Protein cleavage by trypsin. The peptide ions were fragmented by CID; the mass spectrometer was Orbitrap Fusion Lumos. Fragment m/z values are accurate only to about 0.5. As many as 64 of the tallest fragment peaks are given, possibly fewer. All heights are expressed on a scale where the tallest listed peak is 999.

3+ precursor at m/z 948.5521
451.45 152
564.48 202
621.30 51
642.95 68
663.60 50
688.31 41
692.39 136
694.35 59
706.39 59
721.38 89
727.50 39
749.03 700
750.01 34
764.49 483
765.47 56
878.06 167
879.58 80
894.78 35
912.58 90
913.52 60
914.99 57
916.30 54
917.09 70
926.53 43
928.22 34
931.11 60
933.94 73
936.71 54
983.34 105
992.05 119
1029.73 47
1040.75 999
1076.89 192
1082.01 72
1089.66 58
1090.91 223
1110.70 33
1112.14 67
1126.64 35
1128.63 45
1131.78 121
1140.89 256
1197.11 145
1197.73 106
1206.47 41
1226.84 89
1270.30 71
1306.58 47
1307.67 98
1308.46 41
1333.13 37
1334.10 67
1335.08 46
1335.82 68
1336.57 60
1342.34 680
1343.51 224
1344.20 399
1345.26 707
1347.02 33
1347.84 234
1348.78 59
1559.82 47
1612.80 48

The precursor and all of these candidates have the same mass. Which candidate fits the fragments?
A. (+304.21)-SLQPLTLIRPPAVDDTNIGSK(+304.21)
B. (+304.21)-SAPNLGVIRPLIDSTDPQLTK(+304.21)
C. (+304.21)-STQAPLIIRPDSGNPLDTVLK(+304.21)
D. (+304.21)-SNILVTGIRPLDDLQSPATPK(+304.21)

(+304.21)-STQAPLIIRPDSGNPLDTVLK(+304.21), listed as C. The matched b and y ions number 4 for A, 6 for B, 24 for C and 5 for D.

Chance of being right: 99%
Peaks accounted for: 1040.75 is b17^2+, 749.03 is b11^2+, 764.49 is y4, 1140.89 is b19^2+, 1347.84 is y10, 1090.91 is b18^2+, 564.48 is y2, 1076.89 is y17^2+, 878.06 is b14^2+, 451.45 is y1, 1197.11 is b20^2+, 692.39 is b4, 1131.78 is b19-18^2+, 983.34 is b16^2+, 1226.84 is y20^2+, 879.58 is y5, 642.95 is b9^2+, 1112.14 is y18^2+, 1348.78 is y10 isotope, 1089.66 is y7, 914.99 is y14^2+, 765.47 is y4 isotope, 621.30 is b3, 663.60 is y3, 1559.82 is y12, 1128.63 is b8, 926.53 is b15^2+, 1110.70 is b8-18